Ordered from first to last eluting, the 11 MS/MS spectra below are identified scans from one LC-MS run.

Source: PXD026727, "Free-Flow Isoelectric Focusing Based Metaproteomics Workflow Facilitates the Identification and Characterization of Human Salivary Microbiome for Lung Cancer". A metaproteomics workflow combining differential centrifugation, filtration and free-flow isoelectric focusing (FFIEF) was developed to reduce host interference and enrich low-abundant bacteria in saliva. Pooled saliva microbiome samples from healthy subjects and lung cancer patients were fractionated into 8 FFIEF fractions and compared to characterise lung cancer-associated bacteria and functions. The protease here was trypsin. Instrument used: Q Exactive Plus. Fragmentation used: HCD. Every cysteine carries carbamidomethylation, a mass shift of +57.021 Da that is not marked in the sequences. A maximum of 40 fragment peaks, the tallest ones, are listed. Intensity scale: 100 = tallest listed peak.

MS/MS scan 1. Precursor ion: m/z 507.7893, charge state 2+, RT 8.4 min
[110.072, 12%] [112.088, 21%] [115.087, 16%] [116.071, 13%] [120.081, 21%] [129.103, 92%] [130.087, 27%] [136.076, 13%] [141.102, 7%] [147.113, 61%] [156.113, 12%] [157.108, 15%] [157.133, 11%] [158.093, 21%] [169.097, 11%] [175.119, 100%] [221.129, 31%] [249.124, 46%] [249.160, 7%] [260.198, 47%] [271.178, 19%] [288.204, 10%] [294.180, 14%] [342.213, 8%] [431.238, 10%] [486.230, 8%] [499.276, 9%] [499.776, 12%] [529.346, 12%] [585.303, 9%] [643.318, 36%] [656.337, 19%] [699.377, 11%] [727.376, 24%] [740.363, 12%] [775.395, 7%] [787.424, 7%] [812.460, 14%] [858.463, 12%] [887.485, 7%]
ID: RAEEVAALR
ID confidence: very strong
Calculated mass: 1013.5618 Da
Intensity explained: 36%
Fragment matches:
112.088 → imm. R-NH3
157.108 → y1-H2O
158.093 → y1-NH3
175.119 → y1
271.178 → y2-NH3
288.204 → y2
342.213 → y3-NH3
486.230 → b4
499.276 → parent-NH3++
529.346 → y5
585.303 → b5
656.337 → b6
699.377 → a7
727.376 → b7
787.424 → y7
858.463 → y8

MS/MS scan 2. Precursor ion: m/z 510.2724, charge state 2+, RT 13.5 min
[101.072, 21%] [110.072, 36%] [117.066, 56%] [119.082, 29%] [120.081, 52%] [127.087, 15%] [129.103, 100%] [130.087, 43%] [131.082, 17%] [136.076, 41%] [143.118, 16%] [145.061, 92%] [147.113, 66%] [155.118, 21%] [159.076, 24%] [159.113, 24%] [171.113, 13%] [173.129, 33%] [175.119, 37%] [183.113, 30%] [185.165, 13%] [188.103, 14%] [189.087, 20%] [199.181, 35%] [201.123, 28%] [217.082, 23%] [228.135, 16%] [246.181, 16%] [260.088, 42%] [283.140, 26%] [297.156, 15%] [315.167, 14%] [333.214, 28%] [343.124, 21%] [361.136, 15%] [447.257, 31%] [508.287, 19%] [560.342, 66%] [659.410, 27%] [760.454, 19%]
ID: SGDTVLNSVK
ID confidence: very strong
Calculated mass: 1018.5295 Da
Intensity explained: 64%
Fragment matches:
117.066 → a2
129.103 → y1-H2O
130.087 → y1-NH3
145.061 → b2
147.113 → y1
173.129 → int(TV-CO)
183.113 → int(TV-H2O)
189.087 → int(DT-CO)
201.123 → int(TV)
217.082 → int(DT)
228.135 → int(LN)
246.181 → y2
260.088 → b3
297.156 → int(LNS-H2O)
315.167 → int(LNS)
333.214 → y3
343.124 → b4-H2O
361.136 → b4
447.257 → y4
560.342 → y5
659.410 → y6
760.454 → y7

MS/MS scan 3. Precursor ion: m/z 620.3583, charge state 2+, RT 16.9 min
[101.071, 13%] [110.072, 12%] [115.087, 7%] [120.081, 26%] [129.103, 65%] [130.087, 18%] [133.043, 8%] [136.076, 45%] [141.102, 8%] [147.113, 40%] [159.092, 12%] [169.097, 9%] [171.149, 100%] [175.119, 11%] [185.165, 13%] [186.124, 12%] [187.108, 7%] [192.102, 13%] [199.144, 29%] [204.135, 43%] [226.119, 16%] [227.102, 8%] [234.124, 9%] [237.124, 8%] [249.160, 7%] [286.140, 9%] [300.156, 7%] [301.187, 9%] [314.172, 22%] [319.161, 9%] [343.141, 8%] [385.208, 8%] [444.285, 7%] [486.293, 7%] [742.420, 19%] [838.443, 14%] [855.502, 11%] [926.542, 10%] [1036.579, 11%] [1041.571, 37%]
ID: VVDALGRPIDGK
ID confidence: very strong
Calculated mass: 1238.6983 Da
Intensity explained: 63%
Fragment matches:
129.103 → y1-H2O
130.087 → y1-NH3
147.113 → y1
171.149 → a2
186.124 → y2-H2O
187.108 → y2-NH3
199.144 → b2
204.135 → y2
286.140 → int(VDA)
300.156 → int(DAL)
314.172 → b3
319.161 → y3
385.208 → b4
742.420 → y7
855.502 → y8
926.542 → y9
1036.579 → b10
1041.571 → y10

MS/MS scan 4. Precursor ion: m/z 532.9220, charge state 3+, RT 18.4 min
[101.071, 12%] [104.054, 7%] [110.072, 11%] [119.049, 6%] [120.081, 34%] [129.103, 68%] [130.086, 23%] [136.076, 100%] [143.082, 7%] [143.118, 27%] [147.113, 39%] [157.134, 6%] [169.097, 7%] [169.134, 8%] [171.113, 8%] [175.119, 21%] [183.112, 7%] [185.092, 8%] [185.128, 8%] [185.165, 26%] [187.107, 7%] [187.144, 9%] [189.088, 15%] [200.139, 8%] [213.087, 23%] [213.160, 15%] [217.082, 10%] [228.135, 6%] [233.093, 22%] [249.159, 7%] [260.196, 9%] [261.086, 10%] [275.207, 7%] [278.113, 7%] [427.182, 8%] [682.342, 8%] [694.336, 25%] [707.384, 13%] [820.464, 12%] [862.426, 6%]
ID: YNPDVDAKPYMQR
ID confidence: strong
Calculated mass: 1595.7402 Da
Intensity explained: 29%
Fragment matches:
101.071 → imm. Q
104.054 → imm. M
136.076 → imm. Y
175.119 → y1
261.086 → b2-NH3
278.113 → b2
427.182 → int(PDVD)
694.336 → y5

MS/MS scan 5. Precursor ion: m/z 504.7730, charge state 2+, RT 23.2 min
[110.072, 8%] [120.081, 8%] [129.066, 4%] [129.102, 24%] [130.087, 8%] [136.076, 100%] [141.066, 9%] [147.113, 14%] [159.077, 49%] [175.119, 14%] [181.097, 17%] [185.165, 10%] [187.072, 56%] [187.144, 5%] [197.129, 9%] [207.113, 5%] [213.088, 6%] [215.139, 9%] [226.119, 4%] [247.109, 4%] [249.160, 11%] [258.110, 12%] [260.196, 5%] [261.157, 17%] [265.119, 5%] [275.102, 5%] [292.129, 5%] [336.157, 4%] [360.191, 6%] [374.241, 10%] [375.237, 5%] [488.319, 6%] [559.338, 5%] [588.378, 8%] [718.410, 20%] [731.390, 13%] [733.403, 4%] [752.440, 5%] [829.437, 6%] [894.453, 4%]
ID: DAAYTIINK
ID confidence: very strong
Calculated mass: 1007.5288 Da
Intensity explained: 65%
Fragment matches:
129.102 → y1-H2O
130.087 → y1-NH3
136.076 → imm. Y
147.113 → y1
159.077 → a2
187.072 → b2
187.144 → int(TI-CO)
197.129 → int(TI-H2O)
215.139 → int(TI)
247.109 → int(YT-H2O)
258.110 → b3
261.157 → y2
265.119 → int(YT)
336.157 → int(AYT)
374.241 → y3
375.237 → y3 iso1
588.378 → y5

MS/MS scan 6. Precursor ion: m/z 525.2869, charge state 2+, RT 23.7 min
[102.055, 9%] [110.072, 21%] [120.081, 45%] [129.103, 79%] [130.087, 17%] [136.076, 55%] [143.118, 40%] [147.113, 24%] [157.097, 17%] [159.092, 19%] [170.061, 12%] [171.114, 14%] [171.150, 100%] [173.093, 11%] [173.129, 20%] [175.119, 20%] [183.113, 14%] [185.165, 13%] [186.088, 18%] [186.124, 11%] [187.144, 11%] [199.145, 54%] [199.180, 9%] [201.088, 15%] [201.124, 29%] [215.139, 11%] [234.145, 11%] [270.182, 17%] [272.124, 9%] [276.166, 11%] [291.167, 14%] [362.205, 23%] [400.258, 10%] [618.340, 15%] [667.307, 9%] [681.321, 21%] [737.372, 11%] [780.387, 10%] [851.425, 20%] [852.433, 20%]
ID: VTLAYPETR
ID confidence: strong
Calculated mass: 1048.5553 Da
Intensity explained: 18%
Fragment matches:
102.055 → imm. E
136.076 → imm. Y
173.129 → a2
175.119 → y1
183.113 → b2-H2O
201.124 → b2
276.166 → y2

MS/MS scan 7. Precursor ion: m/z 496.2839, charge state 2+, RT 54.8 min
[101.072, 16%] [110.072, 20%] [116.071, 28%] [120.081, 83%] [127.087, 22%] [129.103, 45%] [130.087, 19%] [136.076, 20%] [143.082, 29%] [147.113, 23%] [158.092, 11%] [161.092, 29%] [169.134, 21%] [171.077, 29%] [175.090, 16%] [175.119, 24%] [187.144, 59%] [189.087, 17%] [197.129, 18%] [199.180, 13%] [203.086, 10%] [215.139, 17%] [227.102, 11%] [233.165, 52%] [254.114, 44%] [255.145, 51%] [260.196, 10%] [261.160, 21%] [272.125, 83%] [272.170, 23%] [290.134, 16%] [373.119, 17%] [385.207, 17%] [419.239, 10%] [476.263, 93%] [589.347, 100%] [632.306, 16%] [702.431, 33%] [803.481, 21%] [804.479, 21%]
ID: STTIIGFPR
ID confidence: very strong
Calculated mass: 990.5498 Da
Intensity explained: 63%
Fragment matches:
120.081 → imm. F
158.092 → y1-NH3
161.092 → a2
171.077 → b2-H2O
175.119 → y1
187.144 → int(TI-CO)
189.087 → b2
197.129 → int(TI-H2O)
215.139 → int(TI)
255.145 → y2-NH3
272.125 → b3-H2O
272.170 → y2
290.134 → b3
385.207 → b4-H2O
419.239 → y3
476.263 → y4
589.347 → y5
702.431 → y6
803.481 → y7
804.479 → y7 iso1

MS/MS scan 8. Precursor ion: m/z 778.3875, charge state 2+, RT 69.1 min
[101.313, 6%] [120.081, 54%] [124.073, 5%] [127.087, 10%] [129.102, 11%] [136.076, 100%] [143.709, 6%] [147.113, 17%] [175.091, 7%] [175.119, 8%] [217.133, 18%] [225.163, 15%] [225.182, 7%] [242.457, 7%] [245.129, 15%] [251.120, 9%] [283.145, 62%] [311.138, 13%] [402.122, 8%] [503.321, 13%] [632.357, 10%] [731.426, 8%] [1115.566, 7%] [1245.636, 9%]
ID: YFNDGDLVEGTVVK
ID confidence: strong
Calculated mass: 1554.7566 Da
Intensity explained: 72%
Fragment matches:
120.081 → imm. F
129.102 → y1-H2O
136.076 → imm. Y
147.113 → y1
283.145 → a2
311.138 → b2
402.122 → int(NDGD)
503.321 → y5
632.357 → y6
731.426 → y7
1245.636 → y12

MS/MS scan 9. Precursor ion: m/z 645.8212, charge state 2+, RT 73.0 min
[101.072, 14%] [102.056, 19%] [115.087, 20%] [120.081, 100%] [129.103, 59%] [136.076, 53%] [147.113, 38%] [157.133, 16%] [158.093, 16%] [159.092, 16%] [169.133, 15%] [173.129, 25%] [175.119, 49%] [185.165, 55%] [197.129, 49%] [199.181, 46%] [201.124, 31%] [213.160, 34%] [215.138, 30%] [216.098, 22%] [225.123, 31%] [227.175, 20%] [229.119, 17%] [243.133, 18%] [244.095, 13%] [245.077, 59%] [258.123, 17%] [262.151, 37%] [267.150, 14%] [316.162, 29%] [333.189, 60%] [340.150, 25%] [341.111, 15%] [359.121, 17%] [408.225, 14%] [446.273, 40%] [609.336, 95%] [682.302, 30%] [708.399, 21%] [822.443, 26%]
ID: (pyro)-QLDENVYLASR
ID confidence: very strong
Calculated mass: 1289.6252 Da
Intensity explained: 59%
Fragment matches:
101.072 → imm. Q
102.056 → imm. E
136.076 → imm. Y
158.093 → y1-NH3
175.119 → y1
197.129 → a2
201.124 → int(LD-CO)
216.098 → int(EN-CO)
225.123 → b2
229.119 → int(LD)
244.095 → int(EN)
245.077 → int(DE)
262.151 → y2
316.162 → y3-NH3
333.189 → y3
340.150 → b3
341.111 → int(DEN-H2O)
359.121 → int(DEN)
446.273 → y4
609.336 → y5
682.302 → b6
708.399 → y6
822.443 → y7

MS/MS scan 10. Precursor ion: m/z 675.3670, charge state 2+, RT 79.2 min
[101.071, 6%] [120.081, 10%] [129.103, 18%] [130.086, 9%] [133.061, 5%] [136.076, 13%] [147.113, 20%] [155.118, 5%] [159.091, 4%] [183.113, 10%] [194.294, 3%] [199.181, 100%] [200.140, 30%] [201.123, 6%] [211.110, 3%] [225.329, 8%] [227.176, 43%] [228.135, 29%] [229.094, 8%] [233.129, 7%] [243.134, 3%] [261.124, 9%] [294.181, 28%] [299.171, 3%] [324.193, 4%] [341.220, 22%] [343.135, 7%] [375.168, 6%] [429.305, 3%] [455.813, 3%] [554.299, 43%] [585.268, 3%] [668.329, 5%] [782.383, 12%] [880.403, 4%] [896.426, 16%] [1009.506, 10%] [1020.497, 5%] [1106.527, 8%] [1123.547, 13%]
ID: ILNLNNNPYFK
ID confidence: very strong
Calculated mass: 1348.7139 Da
Intensity explained: 85%
Fragment matches:
120.081 → imm. F
129.103 → y1-H2O
130.086 → y1-NH3
136.076 → imm. Y
147.113 → y1
199.181 → a2
200.140 → int(LN-CO)
227.176 → b2
228.135 → int(LN)
229.094 → int(NN)
233.129 → int(PY-CO)
261.124 → int(PY)
294.181 → y2
324.193 → b3-NH3
341.220 → b3
343.135 → int(NNN)
375.168 → int(NPY)
554.299 → y4
782.383 → y6
896.426 → y7
1009.506 → y8
1106.527 → y9-NH3
1123.547 → y9

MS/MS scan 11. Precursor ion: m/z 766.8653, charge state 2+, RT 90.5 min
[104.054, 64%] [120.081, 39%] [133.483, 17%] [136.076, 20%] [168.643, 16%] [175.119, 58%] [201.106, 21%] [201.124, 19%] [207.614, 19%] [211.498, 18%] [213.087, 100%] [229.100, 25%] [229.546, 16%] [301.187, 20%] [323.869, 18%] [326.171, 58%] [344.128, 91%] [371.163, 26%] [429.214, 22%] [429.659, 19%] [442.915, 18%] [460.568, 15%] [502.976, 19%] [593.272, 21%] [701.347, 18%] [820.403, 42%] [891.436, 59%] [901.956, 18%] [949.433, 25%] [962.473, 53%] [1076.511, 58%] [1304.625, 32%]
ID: MPDLNAANIESAMR
ID confidence: very strong
Calculated mass: 1531.7123 Da
Intensity explained: 68%
Fragment matches:
104.054 → imm. M
175.119 → y1
201.106 → a2
213.087 → int(PD)
229.100 → b2
326.171 → int(PDL)
344.128 → b3
371.163 → int(NAAN)
593.272 → y5
701.347 → y13++
820.403 → y7
891.436 → y8
962.473 → y9
1076.511 → y10
1304.625 → y12